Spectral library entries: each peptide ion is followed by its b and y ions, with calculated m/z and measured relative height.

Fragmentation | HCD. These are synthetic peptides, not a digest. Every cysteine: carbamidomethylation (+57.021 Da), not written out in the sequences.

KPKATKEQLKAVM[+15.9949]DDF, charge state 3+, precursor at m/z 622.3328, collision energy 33
166.0863|100 y1;226.1550|51 b2;281.1132|34 y2;354.2500|8 b3;392.2398|11 b7++;396.1401|6 y3
425.2871|6 b4;456.2691|6 b8++;512.8111|19 b9++;526.3348|15 b5;543.1755|8 y4;576.8586|16 b10++
612.3771|24 b11++;654.4297|10 b6;661.9114|39 b12++;735.4291|29 b13++;792.9425|23 b14++;820.4216|15 y14++
850.4560|49 b15++;868.9480|30 y15++;954.4601|8 y8;1024.6150|13 b9;1440.7039|5 y12

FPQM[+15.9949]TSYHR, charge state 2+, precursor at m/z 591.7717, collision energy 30
175.1190|15 y1;245.1284|11 b2;312.1779|5 y2;373.1870|1 b3;469.7111|8 y7++;475.2412|5 y3
518.2375|100 y8++;520.2224|1 b4;562.2732|11 y4;621.2701|1 b5;663.3209|21 y5;810.3563|20 y6
938.4149|20 y7;1008.4244|2 b8;1035.4677|2 y8

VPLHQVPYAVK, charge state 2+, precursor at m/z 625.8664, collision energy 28
147.1128|20 y1;197.1284|15 b2;246.1812|12 y2;310.2125|4 b3;317.2183|6 y3;386.2292|3 b7++
447.2714|12 b4;467.7609|3 b8++;471.2638|48 y8++;480.2816|1 y4;503.2794|13 b9++;527.8058|14 y9++
552.8137|2 b10++;575.3300|17 b5;576.3322|100 y10++;577.3344|26 y5;674.3984|21 b6;676.4028|13 y6
804.4614|19 y7;934.5145|4 b8;941.5203|16 y8;1005.5516|17 b9;1054.6044|12 y9;1104.6200|11 b10
1151.6571|2 y10

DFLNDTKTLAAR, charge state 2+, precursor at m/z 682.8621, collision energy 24
175.1190|10 y1;246.1561|7 y2;263.1026|55 b2;317.1932|24 y3;376.1867|28 b3;430.2773|10 y4
490.2296|7 b4;495.2724|53 y9++;531.3250|34 y5;551.8144|100 y10++;605.2566|8 b5;625.3486|98 y11++
659.4199|17 y6;760.4676|41 y7;875.4945|39 y8;989.5374|87 y9;1102.6215|21 y10

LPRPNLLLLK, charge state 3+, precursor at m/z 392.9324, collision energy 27
147.1128|11 y1;260.1969|9 y2;289.6741|2 b5++;346.2161|5 b6++;373.2809|6 y3;402.7581|4 b7++
459.3002|3 b8++;483.8266|4 y8++;486.3650|4 y4;532.3530|100 y9++;578.3409|10 b5;691.4250|12 b6
804.5090|17 b7;810.5447|2 y7;917.5931|11 b8

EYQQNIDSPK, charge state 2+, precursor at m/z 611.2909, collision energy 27
147.1128|8 y1;244.1656|75 y2;293.1132|19 b2;331.1976|74 y3;401.2087|5 y7++;421.1718|12 b3
446.2245|96 y4;465.2380|47 y8++;546.7697|15 y9++;549.2303|3 b4;559.3086|47 y5;663.2733|3 b5
673.3515|97 y6;776.3574|3 b6;801.4101|100 y7;891.3843|1 b7;929.4687|50 y8;978.4163|1 b8
1092.5320|1 y9

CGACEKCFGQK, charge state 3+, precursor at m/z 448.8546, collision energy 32
147.1128|43 y1;218.0594|26 b2;240.1343|33 y4++;275.1714|8 y2;289.0965|51 b3;320.1496|3 y5++
332.1928|44 y3;384.1971|11 y6++;433.6513|5 b7++;448.7184|9 y7++;449.1272|8 b4;479.2613|44 y4
528.7337|89 y8++;535.6962|4 b9++;564.2523|49 y9++;578.1697|8 b5;592.7630|100 y10++;639.2919|65 y5
706.2647|12 b6;767.3868|27 y6;866.2953|2 b7;896.4294|21 y7;1056.4601|8 y8

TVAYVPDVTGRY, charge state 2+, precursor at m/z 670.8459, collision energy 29
201.1234|30 b2;272.1605|33 b3;395.2037|1 y3;404.2034|10 y7++;435.2238|19 b4;453.7376|2 y8++
496.2514|3 y4;534.2922|4 b5;595.3198|10 y5;710.3468|3 y6;807.3995|100 y7;906.4680|17 y8
1069.5312|11 y9;1140.5684|25 y10

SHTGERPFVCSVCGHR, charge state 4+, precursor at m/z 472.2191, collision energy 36
156.5926|2 y2++;175.1190|34 y1;225.0982|69 b2;239.1150|2 y6+++;256.6086|11 b5++;265.1186|9 y4++
312.1779|8 y2;326.1459|10 b3;369.1993|45 y3;383.1855|2 b7++;456.7198|28 b8++;506.2540|19 b9++
512.2100|15 b5;529.2300|100 y4;586.2693|14 b10++;628.2984|13 y5;629.7853|3 b11++;668.3110|2 b6
715.3304|13 y6;780.8616|4 y13++;875.3611|7 y7;912.4323|2 b8;1011.5007|3 b9